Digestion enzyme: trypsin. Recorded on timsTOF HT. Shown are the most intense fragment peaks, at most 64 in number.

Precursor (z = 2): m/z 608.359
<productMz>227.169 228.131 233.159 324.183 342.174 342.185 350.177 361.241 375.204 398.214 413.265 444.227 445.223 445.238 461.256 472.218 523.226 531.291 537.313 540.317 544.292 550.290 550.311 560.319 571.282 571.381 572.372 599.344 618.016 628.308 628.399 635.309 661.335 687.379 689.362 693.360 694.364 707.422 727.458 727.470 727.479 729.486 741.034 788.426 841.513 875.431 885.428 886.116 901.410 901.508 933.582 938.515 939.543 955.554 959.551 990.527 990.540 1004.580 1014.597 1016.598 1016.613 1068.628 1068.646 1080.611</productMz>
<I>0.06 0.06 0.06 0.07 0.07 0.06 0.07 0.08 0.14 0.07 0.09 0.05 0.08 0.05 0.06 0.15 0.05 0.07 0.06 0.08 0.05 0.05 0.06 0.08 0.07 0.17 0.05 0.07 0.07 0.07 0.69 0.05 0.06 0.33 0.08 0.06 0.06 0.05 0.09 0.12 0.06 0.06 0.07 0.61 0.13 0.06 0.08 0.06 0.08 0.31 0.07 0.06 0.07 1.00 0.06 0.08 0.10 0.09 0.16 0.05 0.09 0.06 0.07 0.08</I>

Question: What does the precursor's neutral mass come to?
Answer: The neutral mass is 1214.703 Da, from (m/z − 1.00728) × 2.

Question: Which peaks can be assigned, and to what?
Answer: 955.554 -> y9; 628.399 -> y6; 571.381 -> y5; 472.218 -> b4-NH3; 375.204 -> b3; 841.513 -> y8; 727.470 -> y7; 361.241 -> y3; 571.282 -> b5-NH3; 628.308 -> b6-NH3; 1068.646 -> y10; 342.174 -> INN internal; 599.344 -> p-H2O 2+; 938.515 -> b9-H2O

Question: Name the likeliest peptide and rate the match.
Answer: FINNVGPITIK
Conf.: near certain
Not ruled out: none in contention
Likely co-fragmented peptide: VTLITGVQLDR [z=2] - 531.291 -> y4; 687.379 -> y6; 788.426 -> y7; 901.508 -> y8; 1014.597 -> y9